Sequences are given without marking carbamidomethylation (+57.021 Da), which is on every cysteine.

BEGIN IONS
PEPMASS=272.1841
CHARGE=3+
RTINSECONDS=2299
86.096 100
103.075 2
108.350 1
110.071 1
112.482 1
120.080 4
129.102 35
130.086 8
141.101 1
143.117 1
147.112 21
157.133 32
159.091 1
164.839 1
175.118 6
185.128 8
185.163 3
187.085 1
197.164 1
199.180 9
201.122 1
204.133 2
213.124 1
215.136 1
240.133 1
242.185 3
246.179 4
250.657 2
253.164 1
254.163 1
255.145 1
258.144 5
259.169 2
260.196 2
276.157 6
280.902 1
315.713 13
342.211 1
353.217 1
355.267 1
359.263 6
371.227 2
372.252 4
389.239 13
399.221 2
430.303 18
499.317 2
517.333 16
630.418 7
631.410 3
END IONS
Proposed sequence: ALLKLEK
Est. probability: 99%
Lower-ranked matches: -
Chemical formula: C38H71N9O10
Precursor mass error: -2.4 ppm
Backbone bonds with an ion: 6 of 6
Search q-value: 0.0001
Fragment matches: Imm-L/I (86.096), y(1)-H2O (129.102), y(1)-NH3 (130.086), y(1) (147.112), a(2) (157.133), b(2) (185.128), internal-LK (242.185), y(4)-NH3++ (250.657), y(2)-H2O (258.144), y(4)++ (259.169), y(2) (276.157), y(5)++ (315.713), internal-LLK (355.267), y(3)-H2O (371.227), y(6)++ (372.252), y(3) (389.239), y(4) (517.333), y(5) (630.418)

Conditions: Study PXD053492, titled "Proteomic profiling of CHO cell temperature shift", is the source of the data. The sample comes from Cricetulus griseus. Sample details: strain: CHO-K1 (monoclonal antibody producing); material: cells; medium: SFM-II; treatment: 37 °C (no shift). The enzyme used for digestion was trypsin. Fragmentation was carried out by HCD, with Orbitrap Eclipse as the instrument.